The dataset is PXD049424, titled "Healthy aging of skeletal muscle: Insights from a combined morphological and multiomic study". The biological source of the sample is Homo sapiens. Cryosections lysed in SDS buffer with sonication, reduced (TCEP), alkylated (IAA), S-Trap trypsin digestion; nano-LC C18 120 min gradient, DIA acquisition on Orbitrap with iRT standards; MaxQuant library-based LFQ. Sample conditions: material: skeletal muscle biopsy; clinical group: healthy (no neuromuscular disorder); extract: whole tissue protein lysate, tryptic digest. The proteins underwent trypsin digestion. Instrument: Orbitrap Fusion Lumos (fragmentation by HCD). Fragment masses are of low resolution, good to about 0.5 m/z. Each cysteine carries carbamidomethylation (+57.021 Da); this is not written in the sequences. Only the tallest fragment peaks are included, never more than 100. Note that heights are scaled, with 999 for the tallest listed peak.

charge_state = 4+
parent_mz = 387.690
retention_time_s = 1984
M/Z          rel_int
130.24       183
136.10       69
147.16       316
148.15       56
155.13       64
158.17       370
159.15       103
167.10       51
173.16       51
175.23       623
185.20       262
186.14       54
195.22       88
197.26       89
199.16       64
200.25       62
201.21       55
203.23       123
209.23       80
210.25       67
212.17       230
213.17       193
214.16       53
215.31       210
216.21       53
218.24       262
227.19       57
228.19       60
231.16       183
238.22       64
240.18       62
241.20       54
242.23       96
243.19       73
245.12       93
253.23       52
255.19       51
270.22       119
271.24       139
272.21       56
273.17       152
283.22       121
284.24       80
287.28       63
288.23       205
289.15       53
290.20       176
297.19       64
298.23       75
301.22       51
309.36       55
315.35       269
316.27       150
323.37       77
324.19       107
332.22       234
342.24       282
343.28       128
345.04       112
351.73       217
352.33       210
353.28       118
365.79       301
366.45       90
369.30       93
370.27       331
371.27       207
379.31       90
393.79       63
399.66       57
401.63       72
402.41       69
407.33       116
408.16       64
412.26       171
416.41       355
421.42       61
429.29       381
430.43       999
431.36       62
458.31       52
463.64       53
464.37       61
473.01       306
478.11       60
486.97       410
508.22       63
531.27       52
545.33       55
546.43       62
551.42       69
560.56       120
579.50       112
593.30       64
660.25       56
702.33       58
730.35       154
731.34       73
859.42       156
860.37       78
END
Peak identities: 147.16 y1, 155.13 b2, 215.31 y4^2, 218.24 y2, 242.23 a3, 270.22 b3, 332.22 y3, 365.79 b6^2, 407.33 b4, 412.26 y4-17, 429.29 y4, 430.43 b7^2, 486.97 b8^2, 560.56 b9^2, 593.30 b5, 730.35 b6, 731.34 b6 M+1, 859.42 b7, 860.37 b7 M+1
Proposed peptide: GPDHWHELFPNAK 99%
Modifications: none; Chemical formula: C72H98N20O19; Calculated mass: 1546.7317 Da; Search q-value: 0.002; From protein: Carbonic anhydrase 3 (CA3, P07451); Organism: Homo sapiens; Termini: one end was not made by the enzyme; Residues whose order the peaks leave open: G1-P2